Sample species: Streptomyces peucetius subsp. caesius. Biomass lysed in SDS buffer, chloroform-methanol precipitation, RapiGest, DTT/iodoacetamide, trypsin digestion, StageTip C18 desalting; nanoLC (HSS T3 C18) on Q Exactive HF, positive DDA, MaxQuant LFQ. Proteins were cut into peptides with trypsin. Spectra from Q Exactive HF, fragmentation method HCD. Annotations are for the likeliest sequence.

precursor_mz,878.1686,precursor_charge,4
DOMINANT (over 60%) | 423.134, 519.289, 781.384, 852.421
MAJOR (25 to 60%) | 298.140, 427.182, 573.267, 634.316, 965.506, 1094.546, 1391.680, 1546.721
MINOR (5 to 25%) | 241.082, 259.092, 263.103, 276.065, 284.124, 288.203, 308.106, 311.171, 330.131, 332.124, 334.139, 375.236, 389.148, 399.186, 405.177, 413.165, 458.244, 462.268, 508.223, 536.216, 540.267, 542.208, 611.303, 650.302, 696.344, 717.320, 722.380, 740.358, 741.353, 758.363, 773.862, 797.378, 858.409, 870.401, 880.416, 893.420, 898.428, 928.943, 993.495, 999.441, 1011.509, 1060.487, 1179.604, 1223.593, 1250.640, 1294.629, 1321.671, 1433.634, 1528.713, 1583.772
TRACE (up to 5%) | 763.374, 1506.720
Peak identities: y7 781.38 | y8 852.42 | y5 519.29 | b3 423.13 | internal PAAAFD 573.27 | y6 634.32 | internal PAE 298.14 | y9 965.51 | internal PAEE 427.18 | y13 1391.68 | b13 1546.72 | y10 1094.55 | internal PAAA 311.17 | b2 308.11 | y11 1223.59 | a4 508.22 | internal EE 259.09 | b4 536.22 | y3 375.24 | internal FD 263.10 | internal DPA 284.12 | y12 1294.63 | internal C(+57.02)D 276.07 | y4 462.27 | internal AFD 334.14 | b13-H2O 1528.71 | y13++ 696.34 | internal DPAE 413.17 | internal C(+57.02)DL 389.15 | y2 288.20 | b13++ 773.86 | internal PAEEL 540.27 | b12++ 717.32 | internal EE-H2O 241.08 | y17++ 898.43 | internal AAFD 405.18 | b12 1433.63 | internal AEE 330.13 | internal PAEELA 611.30 | b16++ 893.42 | b17++ 928.94 | y7-H2O 763.37 | y14 1506.72
Best hit: FC(+57.02)DLPGVMQHFTIPAAAFDPAEELAFDGSSIR (99%)
Elemental formula: C158H233N39O48S2; Calculated monoisotopic mass: 3508.6432 Da; Error: +0.6 ppm; Explained intensity: 85%